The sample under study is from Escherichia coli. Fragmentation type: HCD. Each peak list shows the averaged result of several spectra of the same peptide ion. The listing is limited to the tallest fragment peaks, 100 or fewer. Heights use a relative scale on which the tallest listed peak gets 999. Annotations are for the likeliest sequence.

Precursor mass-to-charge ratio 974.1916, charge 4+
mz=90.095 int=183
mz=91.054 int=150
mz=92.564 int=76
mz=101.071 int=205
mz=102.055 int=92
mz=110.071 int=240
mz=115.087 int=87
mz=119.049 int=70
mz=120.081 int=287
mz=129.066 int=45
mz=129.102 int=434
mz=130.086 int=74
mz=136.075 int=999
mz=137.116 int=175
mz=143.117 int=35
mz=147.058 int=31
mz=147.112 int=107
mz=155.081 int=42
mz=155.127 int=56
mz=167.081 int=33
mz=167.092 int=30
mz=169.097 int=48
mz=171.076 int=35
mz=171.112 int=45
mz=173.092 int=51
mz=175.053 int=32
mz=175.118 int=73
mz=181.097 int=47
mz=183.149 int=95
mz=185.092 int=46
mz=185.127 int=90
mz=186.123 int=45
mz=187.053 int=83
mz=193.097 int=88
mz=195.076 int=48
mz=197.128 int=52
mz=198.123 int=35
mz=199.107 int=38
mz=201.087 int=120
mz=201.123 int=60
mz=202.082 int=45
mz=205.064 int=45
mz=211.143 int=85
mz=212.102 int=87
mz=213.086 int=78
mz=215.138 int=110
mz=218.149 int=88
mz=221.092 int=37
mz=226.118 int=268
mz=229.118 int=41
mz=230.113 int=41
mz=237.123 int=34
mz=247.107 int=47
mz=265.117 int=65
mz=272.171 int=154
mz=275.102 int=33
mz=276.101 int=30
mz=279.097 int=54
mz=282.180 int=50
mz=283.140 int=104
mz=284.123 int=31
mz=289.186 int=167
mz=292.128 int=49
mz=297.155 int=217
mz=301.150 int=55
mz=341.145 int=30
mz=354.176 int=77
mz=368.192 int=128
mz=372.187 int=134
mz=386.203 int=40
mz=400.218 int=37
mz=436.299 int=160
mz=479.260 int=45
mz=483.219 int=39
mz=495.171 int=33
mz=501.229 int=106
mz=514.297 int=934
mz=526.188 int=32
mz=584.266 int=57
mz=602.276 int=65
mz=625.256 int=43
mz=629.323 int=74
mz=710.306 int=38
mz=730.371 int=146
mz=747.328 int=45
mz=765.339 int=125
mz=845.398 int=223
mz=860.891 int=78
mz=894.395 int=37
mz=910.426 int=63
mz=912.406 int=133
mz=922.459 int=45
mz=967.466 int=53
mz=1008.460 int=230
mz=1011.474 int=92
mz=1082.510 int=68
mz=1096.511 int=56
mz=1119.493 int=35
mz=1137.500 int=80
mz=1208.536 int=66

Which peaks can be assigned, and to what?
101.071 = imm. Q | 102.055 = imm. E | 110.071 = imm. H | 120.081 = imm. F | 129.102 = y1-H2O | 130.086 = y1-NH3 | 136.075 = imm. Y | 143.117 = int VA-CO | 147.058 = int CA-CO | 147.112 = y1 | 171.112 = int VA | 173.092 = int AE-CO | 175.053 = int CA | 185.092 = int DP-CO | 185.127 = int AL | 186.123 = int GK | 187.053 = int TC-H2O | 193.097 = int GY-CO | 198.123 = int PQ-CO | 201.087 = int AE | 201.123 = y2-NH3 | 202.082 = int NS | 205.064 = int TC | 212.102 = int QT-H2O | 213.086 = int DP | 218.149 = y2 | 221.092 = int GY | 226.118 = int PQ | 229.118 = int LD | 230.113 = int QT | 237.123 = int TY-CO | 247.107 = int TY-H2O | 265.117 = int TY | 276.101 = int TCA | 279.097 = int YD | 283.140 = b3-H2O | 284.123 = b3-NH3 | 289.186 = y3 | 292.128 = int YQ | 297.155 = int PQA | 301.150 = b3 | 341.145 = int DPQ | 354.176 = b4-H2O | 368.192 = int PQAA | 372.187 = b4 | 386.203 = int GKAE | 400.218 = y4-NH3 | 483.219 = b5-H2O | 495.171 = int YDTD | 501.229 = b5 | 514.297 = y5 | 584.266 = b6-H2O | 602.276 = b6 | 629.323 = y6 | 730.371 = y7 | 747.328 = b7-H2O | 765.339 = b7 | 845.398 = y8 | 860.891 = b16++ | 894.395 = b8-H2O | 910.426 = b17++ | 912.406 = b8 | 1008.460 = y9 | 1011.474 = b9 | 1082.510 = b10 | 1119.493 = y10-H2O | 1137.500 = y10 | 1208.536 = y11

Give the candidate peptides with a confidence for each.
DGKAETYFVALDDTGHVINSGYQTCAEYDTDPQAAK
Confidence: confident, 99%

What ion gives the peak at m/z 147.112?
The signal at m/z 147.112 is annotated y1: the last residue (K), charge 1+.

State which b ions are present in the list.
b3, b4, b5, b6, b7, b8, b9, b10, b16 and b17.

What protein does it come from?
Osmotically-inducible putative lipoprotein OsmE (osmE, P0ADB1), residues 77 to 112.

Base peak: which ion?
m/z 136.075 is labelled imm. Y, which refers to the immonium ion of tyrosine.